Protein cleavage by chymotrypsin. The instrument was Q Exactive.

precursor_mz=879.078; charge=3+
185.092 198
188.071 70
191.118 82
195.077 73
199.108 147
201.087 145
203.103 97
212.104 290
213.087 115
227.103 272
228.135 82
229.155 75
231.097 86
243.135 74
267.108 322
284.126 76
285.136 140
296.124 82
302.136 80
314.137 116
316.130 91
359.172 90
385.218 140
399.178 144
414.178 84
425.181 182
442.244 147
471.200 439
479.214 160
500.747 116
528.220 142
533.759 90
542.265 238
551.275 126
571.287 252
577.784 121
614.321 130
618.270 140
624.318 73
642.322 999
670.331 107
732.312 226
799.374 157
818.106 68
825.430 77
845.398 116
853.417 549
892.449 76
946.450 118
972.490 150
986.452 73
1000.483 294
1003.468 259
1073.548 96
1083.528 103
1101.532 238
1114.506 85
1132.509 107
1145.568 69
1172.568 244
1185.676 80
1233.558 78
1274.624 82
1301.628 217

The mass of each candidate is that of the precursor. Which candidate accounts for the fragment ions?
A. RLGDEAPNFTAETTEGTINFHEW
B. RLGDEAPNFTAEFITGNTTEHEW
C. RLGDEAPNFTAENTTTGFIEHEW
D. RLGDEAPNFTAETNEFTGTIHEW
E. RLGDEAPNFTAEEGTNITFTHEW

RLGDEAPNFTAETTEGTINFHEW, choice A. A count of matched b and y ions gives 18 for A, 12 for B, 12 for C, 13 for D and 12 for E.

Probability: 99%
Marked peaks: 471.20: y3 | 618.27: y4 | 732.31: y5 | 845.40: y6 | 946.45: y7 | 1003.47: y8 | 1132.51: y9 | 1233.56: y10 | 442.24: b4 | 571.29: b5 | 642.32: b6 | 853.42: b8 | 1000.48: b9 | 500.75: b9^2 | 1101.53: b10 | 551.28: b10^2 | 1172.57: b11 | 1301.63: b12 | 316.13: y2-H2O | 1114.51: y9-H2O | 624.32: b6-H2O | 1083.53: b10-H2O | 542.27: b10-H2O^2 | 577.78: b11-H2O^2 | 825.43: a8 | 972.49: a9 | 1073.55: a10 | 185.09: int(TT-H2O) | 201.09: int(EA) | 203.10: int(TT) | 212.10: int(PN) | 213.09: int(ET-H2O) | 228.14: int(IN) | 231.10: int(ET) | 267.11: int(HE) | 284.13: int(TAE-H2O) | 285.14: int(FH) | 302.14: int(TAE) | 359.17: int(PNF) | 399.18: int(NFH) | 414.18: int(FHE) | 528.22: int(NFHE)